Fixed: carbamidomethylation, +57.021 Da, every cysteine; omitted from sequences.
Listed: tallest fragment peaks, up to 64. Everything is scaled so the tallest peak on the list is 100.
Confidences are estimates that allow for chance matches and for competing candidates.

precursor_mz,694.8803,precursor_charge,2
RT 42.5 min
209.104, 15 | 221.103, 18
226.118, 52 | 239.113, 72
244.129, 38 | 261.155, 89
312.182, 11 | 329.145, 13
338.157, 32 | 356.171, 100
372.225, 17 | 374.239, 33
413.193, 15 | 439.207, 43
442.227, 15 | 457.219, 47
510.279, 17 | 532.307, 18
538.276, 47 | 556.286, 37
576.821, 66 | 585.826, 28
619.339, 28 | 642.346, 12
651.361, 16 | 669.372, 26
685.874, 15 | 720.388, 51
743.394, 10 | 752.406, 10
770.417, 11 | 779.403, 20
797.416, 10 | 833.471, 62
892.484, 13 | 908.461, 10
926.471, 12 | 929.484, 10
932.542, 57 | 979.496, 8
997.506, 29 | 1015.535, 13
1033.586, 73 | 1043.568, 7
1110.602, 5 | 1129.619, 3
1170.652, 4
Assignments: 261.155 is y2 +NK, 374.239 is y3 +L, 532.307 is y5 +SA, 619.339 is y6 +S, 720.388 is y7 +T, 833.471 is y8 +I, 932.542 is y9 +V, 1033.586 is y10 +T, 1170.652 is y11 +H, 585.826 is y11++, 356.171 is b3 +FAH, 457.219 is b4 +T, 556.286 is b5 +V, 669.372 is b6 +I, 770.417 is b7 +T, 244.129 is y2-NH3, 576.821 is y11-H2O++, 338.157 is b3-H2O, 439.207 is b4-H2O, 538.276 is b5-H2O, 651.361 is b6-H2O, 752.406 is b7-H2O, 926.471 is b9-H2O, 997.506 is b10-H2O, 1110.602 is b11-H2O, 685.874 is prec-H2O++, 209.104 is internal AH, 221.103 is internal HT-H2O, 239.113 is internal HT
ID: FAHTVITSSALNK 0.99
Elemental formula: C62H101N17O19
Share of listed intensity explained: 81%
Cleavages seen: 9 of 12

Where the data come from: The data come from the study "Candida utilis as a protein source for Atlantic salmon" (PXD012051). Source organism: Salmo salar. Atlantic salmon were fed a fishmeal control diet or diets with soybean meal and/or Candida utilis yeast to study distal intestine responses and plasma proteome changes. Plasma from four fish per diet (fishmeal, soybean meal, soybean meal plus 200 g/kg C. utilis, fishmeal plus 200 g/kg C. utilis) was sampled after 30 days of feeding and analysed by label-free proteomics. The sample: material: blood plasma. The sample was digested using trypsin. Analysis was carried out on Q Exactive.